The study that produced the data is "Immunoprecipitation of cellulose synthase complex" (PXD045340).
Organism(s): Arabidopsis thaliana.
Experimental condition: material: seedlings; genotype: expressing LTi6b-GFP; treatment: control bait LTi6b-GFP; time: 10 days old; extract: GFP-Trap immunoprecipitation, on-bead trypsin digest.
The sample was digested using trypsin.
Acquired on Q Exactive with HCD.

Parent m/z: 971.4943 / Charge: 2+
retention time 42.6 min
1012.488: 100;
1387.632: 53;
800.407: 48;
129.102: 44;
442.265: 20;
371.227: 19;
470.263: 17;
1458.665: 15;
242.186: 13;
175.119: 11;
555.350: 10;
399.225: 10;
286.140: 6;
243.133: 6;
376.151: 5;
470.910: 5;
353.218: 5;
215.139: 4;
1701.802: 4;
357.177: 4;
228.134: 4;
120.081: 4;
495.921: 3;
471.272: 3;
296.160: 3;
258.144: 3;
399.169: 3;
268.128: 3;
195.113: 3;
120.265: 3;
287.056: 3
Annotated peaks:
- 175.119: y1
- 800.407: y5
- 1012.488: y7
- 1387.632: y10
- 1458.665: y11
- 242.186: b2
- 371.227: b3
- 555.350: b5
- 353.218: b3-H2O
- 215.139: int. EL-CO
- 243.133: int. EL
- 258.144: int. KE
- 376.151: int. PYD
- 442.265: int. KELA
Best match: LKELAPYDPDWYYIR (firm, 99%)
Formula: C94H132N20O25; Calculated mass: 1940.9672 Da; Precursor mass error: +3.5 ppm; Share of listed intensity explained: 72%; Precursor neutral mass: 1940.974 Da